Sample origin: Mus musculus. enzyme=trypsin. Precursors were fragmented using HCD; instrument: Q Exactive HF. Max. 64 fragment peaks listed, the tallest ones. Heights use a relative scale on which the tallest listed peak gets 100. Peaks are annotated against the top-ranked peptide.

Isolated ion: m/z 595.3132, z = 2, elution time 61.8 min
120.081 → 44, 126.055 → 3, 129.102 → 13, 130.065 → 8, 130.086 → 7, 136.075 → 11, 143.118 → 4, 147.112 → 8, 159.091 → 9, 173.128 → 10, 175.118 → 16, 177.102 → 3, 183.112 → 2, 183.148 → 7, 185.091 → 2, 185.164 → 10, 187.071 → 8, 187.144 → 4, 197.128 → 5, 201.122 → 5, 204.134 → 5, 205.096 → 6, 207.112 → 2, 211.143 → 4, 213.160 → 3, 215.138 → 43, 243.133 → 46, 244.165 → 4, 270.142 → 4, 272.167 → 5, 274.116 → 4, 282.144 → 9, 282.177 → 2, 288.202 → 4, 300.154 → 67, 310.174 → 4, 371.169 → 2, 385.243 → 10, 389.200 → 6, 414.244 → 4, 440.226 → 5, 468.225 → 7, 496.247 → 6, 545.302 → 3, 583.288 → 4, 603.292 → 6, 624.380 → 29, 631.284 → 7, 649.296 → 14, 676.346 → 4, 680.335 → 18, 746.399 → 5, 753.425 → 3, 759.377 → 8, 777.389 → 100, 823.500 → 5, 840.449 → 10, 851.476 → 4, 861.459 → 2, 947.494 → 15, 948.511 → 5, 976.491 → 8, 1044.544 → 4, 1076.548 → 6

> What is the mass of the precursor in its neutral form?
First m/z − 1.00728, then × 2: 1188.612 Da.

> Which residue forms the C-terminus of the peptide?
K (lysine).

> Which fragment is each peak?
y1-H2O = 129.10 | y1-NH3 = 130.09 | imm. Y = 136.08 | y1 = 147.11 | imm. W = 159.09 | internal-LP-CO = 183.15 | internal-PS = 185.09 | internal-EG = 187.07 | internal-LP = 211.14 | a2 = 215.14 | b2 = 243.13 | internal-SW = 274.12 | b3-H2O = 282.14 | b3 = 300.15 | y2 = 310.17 | internal-PSW = 371.17 | y6²⁺ = 389.20 | internal-PPSW = 468.23 | y4 = 583.29 | internal-PPSWY = 631.28 | y5 = 680.34 | y6-H2O = 759.38 | y6 = 777.39 | y8 = 947.49

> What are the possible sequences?
IEGLPPSWYK (prob. 99%)